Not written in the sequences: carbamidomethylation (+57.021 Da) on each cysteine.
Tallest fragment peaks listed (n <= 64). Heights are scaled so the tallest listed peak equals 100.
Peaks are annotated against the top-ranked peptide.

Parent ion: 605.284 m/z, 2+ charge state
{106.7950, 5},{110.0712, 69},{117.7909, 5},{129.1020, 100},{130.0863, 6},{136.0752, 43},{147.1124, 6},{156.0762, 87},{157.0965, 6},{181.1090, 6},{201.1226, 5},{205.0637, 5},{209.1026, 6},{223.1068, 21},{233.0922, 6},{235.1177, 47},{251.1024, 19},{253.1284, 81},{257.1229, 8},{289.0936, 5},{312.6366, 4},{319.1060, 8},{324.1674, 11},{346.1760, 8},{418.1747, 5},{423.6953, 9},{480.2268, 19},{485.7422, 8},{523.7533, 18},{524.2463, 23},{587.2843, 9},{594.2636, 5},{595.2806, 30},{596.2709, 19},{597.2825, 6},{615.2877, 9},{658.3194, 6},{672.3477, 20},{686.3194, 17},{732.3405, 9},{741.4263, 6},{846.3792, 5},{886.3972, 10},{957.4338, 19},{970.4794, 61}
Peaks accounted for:
mz,ion
156.0762,y1+
253.1284,y2+
324.1674,y3+
524.2463,y5+
595.2806,y6+
732.3405,y7+
846.3792,y8+
423.6953,y8++
523.7533,y10++
251.1024,b2+
615.2877,b5+
686.3194,b6+
886.3972,b8+
957.4338,b9+
235.1177,y2-H2O+
233.0922,b2-H2O+
346.1760,b3-H2O+
597.2825,b5-H2O+
223.1068,a2+
596.2709,prec-H2O++
181.1090,int(HA-CO)
201.1226,int(SL)
209.1026,int(HA)
110.0712,H immonium
136.0752,Y immonium
Peptide matches:
#1 YSLNHAAEAPH	99%
PTMs: none | Calculated monoisotopic mass: 1208.5574 Da | Cleavages seen: 9 of 10

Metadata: Protease for the digest: trypsin. Recorded on Q Exactive.